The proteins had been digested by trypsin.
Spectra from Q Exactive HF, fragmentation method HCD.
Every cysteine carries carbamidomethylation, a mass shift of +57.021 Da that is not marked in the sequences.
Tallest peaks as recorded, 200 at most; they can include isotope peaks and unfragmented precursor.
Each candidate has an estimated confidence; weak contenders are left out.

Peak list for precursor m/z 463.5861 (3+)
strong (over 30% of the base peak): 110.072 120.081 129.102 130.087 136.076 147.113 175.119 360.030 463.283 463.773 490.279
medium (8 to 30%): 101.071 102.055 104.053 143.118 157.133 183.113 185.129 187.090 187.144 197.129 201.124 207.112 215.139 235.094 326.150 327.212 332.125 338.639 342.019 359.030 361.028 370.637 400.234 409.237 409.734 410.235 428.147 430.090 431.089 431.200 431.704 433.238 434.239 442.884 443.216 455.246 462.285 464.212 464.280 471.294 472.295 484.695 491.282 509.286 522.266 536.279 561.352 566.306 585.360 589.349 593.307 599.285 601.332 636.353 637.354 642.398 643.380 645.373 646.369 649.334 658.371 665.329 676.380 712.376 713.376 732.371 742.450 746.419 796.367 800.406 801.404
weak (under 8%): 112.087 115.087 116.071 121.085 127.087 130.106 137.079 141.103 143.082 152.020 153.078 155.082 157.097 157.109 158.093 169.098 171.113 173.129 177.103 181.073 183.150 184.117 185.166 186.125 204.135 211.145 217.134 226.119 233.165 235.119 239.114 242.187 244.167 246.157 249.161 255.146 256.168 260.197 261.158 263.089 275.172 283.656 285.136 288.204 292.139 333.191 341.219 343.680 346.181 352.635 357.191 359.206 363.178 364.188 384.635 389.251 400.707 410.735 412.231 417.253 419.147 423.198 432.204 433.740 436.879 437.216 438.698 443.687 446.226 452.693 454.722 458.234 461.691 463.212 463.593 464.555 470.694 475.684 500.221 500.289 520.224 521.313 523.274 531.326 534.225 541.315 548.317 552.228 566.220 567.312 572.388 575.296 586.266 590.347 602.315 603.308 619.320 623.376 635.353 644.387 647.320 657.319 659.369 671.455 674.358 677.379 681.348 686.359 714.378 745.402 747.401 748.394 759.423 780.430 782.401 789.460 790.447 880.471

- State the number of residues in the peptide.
  13 residues in total.

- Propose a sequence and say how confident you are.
  RVAYVSFGPHAGK
Match probability: 99%

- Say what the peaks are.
  120.081: b2-NH3++ | 129.102: y1-H2O | 136.076: imm Y | 110.072: imm H | 490.279: b4 | 147.113: y1 | 130.087: y1-NH3 | 589.349: b5 | 566.306: y6 | 800.406: y8 | 713.376: y7 | 676.380: b6 | 491.282: b4 isotope | 658.371: b6-H2O | 462.285: a4 | 327.212: b3 | 509.286: y5 | 561.352: a5 | 801.404: y8 isotope | 593.307: b11++ | 412.231: y4 | 567.312: y6 isotope | 363.178: internal-GPHA | 590.347: b5 isotope | 204.135: y2 | 275.172: y3 | 714.378: y7 isotope | 112.087: imm R-NH3 | 255.146: y5++ | 137.079: imm Y isotope | 677.379: b6 isotope | 357.191: y7++ | 186.125: y2-H2O | 130.106: y1-H2O isotope | 659.369: b6-H2O isotope | 880.471: b8 | 782.401: y8-H2O | 292.139: internal-GPH | 400.707: y8++ | 283.656: y6++

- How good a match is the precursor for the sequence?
  A theoretical m/z of 463.5860 puts the error at +0.3 ppm.

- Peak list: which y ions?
  y1, y2, y3, y4, y5, y6, y7 and y8.

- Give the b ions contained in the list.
  b3, b4, b5, b6, b8 and b11.